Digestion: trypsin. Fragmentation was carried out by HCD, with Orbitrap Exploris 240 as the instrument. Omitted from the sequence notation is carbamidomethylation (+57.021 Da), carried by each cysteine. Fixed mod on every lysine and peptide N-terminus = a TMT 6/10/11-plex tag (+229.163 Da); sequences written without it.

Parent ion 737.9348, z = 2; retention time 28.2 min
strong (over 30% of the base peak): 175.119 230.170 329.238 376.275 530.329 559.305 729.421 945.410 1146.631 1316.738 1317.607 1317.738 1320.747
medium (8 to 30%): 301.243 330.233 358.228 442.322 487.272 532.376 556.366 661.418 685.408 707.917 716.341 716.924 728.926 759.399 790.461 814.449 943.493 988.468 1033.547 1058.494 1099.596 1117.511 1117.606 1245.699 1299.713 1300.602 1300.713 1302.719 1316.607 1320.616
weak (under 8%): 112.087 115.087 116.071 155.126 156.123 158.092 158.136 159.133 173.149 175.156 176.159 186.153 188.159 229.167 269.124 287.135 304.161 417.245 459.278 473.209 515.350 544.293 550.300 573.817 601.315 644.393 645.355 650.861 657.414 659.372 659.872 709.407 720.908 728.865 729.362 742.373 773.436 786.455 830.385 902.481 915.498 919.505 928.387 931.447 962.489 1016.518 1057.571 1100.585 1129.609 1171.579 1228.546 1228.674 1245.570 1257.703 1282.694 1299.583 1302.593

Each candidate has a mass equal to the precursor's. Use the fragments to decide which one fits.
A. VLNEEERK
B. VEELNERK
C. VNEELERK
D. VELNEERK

Candidate A. Matched ions (b and y): 16 for A, 10 for B, 10 for C and 12 for D.

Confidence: 99%
Fragment annotation: precursor-NH3 2+ = 729.421; tag ion = 230.170; y7 = 1146.631; b1 = 329.238; y1 = 376.275; a1 = 301.243; y3 = 661.418; b5 = 814.449; y2 = 532.376; b6 = 943.493; precursor-H2O 2+ = 728.926; y6 = 1033.547; b2 = 442.322; b4 = 685.408; b7 = 1099.596; y4 = 790.461; b3 = 556.366; y6-NH3 = 1016.518; y7-NH3 = 1129.609; a5 = 786.455; y4-NH3 = 773.436; imm. R-NH3 = 112.087; y2-NH3 = 515.350; b7 2+ = 550.300; a4 = 657.414; y5 = 919.505; y3-NH3 = 644.393; a6 = 915.498; y5-NH3 = 902.481; y7 2+ = 573.817